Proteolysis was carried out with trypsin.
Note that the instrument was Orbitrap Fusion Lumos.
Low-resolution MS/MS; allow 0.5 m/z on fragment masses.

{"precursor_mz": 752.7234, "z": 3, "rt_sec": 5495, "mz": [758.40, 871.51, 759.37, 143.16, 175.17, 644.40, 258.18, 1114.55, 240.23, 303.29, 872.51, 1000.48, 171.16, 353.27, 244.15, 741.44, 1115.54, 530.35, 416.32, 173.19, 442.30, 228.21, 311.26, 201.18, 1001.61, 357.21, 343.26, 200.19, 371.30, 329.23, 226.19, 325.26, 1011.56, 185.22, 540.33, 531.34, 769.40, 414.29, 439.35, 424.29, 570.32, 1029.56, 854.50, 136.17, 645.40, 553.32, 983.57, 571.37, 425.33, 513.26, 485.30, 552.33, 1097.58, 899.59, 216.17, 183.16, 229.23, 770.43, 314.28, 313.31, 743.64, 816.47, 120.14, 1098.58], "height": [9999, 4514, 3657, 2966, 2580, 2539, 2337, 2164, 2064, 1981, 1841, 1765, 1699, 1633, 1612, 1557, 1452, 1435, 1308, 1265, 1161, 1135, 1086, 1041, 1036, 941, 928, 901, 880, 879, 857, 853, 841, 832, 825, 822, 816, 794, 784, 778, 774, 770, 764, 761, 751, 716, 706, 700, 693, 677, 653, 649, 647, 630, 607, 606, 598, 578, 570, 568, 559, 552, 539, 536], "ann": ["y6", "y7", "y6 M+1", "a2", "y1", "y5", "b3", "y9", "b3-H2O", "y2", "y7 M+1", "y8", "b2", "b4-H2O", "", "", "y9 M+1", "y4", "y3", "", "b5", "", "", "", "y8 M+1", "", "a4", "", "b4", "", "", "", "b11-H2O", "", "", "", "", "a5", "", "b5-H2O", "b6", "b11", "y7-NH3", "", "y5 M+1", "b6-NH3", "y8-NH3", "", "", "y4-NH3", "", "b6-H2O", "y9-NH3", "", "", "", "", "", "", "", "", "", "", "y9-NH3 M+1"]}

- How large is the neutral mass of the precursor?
  2255.148 Da, the result of (m/z minus 1.00728) times 3.

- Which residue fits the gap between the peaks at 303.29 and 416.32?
  The gap amounts to 113.03; the matching residue is leucine or isoleucine (L/I) at residue mass 113.08.

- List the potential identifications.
  #1 GISIAQTTEGALNEINNNLQR (0.99)

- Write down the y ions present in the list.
  y1, y2, y3, y4, y5, y6, y7, y8 and y9.

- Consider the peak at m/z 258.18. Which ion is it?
  Ion: b3. m/z: 258.18. Corresponds to the first 3 residues (GIS), charge 1+.

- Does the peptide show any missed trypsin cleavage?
  The peptide contains none.